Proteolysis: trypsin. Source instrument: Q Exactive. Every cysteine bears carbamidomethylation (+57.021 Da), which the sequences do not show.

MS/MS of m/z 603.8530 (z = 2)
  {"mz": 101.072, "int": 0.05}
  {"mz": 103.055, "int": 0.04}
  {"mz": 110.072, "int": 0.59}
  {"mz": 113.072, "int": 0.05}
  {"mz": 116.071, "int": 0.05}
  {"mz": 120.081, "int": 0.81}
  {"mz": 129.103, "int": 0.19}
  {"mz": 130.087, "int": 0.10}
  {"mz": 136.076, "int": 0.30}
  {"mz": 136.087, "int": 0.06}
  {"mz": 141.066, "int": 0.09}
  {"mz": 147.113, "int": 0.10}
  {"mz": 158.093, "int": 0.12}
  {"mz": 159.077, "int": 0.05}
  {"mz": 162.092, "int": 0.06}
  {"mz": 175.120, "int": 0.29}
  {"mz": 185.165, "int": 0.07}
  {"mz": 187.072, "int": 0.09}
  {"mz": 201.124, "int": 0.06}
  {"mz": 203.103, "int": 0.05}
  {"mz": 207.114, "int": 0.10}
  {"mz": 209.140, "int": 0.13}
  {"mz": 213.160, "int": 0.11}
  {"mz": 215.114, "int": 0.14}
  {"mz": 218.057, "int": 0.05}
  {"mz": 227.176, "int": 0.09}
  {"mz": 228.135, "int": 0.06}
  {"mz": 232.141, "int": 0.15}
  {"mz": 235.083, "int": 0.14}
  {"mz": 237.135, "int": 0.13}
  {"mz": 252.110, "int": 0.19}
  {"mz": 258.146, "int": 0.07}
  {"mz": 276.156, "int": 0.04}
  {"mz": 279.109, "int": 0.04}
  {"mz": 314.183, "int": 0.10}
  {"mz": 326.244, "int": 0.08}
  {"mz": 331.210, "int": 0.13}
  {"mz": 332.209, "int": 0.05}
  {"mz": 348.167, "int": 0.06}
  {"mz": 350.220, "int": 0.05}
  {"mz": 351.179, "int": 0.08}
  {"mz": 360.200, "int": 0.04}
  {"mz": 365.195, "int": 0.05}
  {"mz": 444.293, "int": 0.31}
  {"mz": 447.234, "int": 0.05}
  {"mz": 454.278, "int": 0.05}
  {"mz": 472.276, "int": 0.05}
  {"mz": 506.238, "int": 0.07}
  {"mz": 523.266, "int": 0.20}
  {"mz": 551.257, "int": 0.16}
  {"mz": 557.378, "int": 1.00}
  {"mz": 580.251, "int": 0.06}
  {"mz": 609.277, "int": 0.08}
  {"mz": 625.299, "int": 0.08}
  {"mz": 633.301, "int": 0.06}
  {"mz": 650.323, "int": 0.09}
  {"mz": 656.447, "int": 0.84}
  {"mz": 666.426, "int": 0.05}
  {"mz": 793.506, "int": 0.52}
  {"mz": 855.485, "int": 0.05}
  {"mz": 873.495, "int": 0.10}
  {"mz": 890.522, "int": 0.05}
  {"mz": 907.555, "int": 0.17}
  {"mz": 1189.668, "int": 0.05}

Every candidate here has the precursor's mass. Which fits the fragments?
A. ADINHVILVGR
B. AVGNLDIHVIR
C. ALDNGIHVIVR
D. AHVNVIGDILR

ADINHVILVGR, labeled A.

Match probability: 0.99
What each peak is: immonium H = 110.072; y1-NH3 = 158.093; a2 = 159.077; y1 = 175.120; internal-VI-CO = 185.165; b2 = 187.072; internal-HV-CO = 209.140; internal-VI = 213.160; y2-NH3 = 215.114; internal-IL = 227.176; internal-IN = 228.135; y2 = 232.141; internal-HV = 237.135; internal-NH = 252.110; y3-NH3 = 314.183; internal-VIL = 326.244; y3 = 331.210; internal-HVI = 350.220; internal-NHV = 351.179; internal-INH = 365.195; y4 = 444.293; y8++ = 454.278; a5 = 523.266; b5 = 551.257; y5 = 557.378; b6-NH3 = 633.301; b6 = 650.323; y6 = 656.447; y7 = 793.506; y8-NH3 = 890.522; y8 = 907.555